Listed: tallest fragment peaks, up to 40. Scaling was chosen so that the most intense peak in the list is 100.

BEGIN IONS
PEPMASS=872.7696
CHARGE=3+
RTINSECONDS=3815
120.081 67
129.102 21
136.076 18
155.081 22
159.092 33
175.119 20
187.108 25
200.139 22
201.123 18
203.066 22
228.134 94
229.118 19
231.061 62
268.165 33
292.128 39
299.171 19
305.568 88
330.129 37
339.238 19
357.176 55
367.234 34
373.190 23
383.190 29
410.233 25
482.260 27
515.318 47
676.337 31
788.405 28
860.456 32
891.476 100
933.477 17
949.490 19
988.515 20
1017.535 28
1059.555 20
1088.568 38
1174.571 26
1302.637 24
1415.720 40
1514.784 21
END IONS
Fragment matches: 410.233 [y4], 676.337 [y6 +HE], 860.456 [y8 +AL], 988.515 [y9 +Q], 1059.555 [y10 +A], 1174.571 [y11 +D], 1302.637 [y12 +Q], 1415.720 [y13 +L], 1514.784 [y14 +V], 891.476 [y17²⁺ +PGL], 231.061 [b2 +DD], 330.129 [b3 +V], 203.066 [a2], 268.165 [int(PGL)], 292.128 [int(SGF)], 357.176 [int(LQD)], 367.234 [int(PGLV)], 383.190 [int(DPGL)], 120.081 [imm(F)]
What it could be:
- DDVSGFVDPGLVLQDAQALHEAGEK[+6.0201] (confidence 0.99)
Mods: a heavy SILAC label on K25; Molecular formula: C107[13C]6H176N30O41; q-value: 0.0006; Residues whose order the peaks leave open: S4-D8, P9-L11, A18-L19, H20-E21, A22-K25

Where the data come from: Species: Mus musculus. Enzymatic digestion was performed using trypsin. MS/MS fragmentation: HCD.